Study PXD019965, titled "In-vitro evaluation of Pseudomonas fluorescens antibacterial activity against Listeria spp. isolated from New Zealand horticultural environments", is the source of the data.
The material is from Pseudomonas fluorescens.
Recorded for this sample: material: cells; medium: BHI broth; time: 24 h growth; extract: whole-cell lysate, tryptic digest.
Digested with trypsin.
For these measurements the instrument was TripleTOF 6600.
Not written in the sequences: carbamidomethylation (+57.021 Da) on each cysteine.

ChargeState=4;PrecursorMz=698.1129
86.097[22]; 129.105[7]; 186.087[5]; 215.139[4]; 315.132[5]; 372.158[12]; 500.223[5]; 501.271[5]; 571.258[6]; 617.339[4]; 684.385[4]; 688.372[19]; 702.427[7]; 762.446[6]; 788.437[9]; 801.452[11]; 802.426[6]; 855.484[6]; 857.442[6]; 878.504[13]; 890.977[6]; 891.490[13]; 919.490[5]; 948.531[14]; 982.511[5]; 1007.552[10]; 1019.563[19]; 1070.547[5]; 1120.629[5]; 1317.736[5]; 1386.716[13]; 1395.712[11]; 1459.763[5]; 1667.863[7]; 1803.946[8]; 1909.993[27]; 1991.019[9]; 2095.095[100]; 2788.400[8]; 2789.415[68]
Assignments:
prec 2789.415
imm L/I 86.097
y6 688.372
y9 1019.563
y8 948.531
b3-H2O 372.158
y7 801.452
y18-NH3²⁺ 857.442
b5-H2O 571.258
y13 1317.736
b4-H2O 500.223
internal-AEN 315.132
internal-GAG 186.087
y9-H2O²⁺ 501.271
a2 215.139
y5 617.339
Proposed sequence: EIM(ox)QAEAAAKAEAAAGAGLAFLAENAKR
Chance of being right: 60%
Alternatives: something unlisted 40%